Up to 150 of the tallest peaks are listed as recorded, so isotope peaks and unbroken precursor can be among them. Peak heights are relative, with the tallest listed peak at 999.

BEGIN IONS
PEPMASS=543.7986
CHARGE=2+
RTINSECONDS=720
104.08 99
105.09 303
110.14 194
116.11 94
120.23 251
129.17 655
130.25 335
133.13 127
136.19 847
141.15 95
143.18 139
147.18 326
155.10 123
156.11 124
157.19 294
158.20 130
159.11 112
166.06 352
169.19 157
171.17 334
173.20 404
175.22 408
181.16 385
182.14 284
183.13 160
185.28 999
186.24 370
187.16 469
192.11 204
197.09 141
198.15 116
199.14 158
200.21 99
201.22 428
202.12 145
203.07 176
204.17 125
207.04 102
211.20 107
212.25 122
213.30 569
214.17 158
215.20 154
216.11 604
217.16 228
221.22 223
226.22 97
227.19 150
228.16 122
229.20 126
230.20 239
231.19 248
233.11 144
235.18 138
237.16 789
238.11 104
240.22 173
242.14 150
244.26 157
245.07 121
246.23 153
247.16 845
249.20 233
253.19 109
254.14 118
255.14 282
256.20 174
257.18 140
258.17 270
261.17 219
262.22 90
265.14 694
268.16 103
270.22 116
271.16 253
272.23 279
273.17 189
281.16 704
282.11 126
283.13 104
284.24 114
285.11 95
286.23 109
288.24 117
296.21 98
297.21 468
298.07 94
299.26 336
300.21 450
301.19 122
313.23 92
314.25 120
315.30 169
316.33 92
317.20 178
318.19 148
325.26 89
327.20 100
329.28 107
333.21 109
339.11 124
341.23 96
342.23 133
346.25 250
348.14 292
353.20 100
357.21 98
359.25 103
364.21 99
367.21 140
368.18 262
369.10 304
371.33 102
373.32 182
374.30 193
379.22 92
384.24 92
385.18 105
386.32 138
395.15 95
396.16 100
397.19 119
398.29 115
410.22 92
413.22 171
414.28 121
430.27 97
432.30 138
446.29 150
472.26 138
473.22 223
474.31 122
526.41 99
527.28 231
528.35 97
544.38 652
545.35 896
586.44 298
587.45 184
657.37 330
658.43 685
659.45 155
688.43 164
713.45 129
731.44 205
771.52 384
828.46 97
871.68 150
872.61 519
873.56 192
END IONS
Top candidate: SQTIANVTPR [90%]
Modified residues: none
Molecular formula: C45H79N15O16
Theoretical neutral mass: 1085.5829 Da
Protein's organism: Apis mellifera
Precursor neutral mass: 1085.583 Da
Identified fragments: 216.11 is b2; 300.21 is b3-NH3; 175.22 is y1; 657.37 is y6; 586.44 is y5; 272.23 is y2; 373.32 is y3; 317.20 is b3; 413.22 is b4-NH3; 199.14 is b2-NH3; 472.26 is y4; 430.27 is b4

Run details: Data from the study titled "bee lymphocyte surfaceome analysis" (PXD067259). This sample is of Apis mellifera origin. Sample conditions: material: hemocytes; extract: cell-surface tryptic shaving peptides. The protein sample was treated with trypsin for digestion. Instrument: Orbitrap Exploris 240 (fragmentation by HCD). Fragment masses are of low resolution, good to about 0.5 m/z.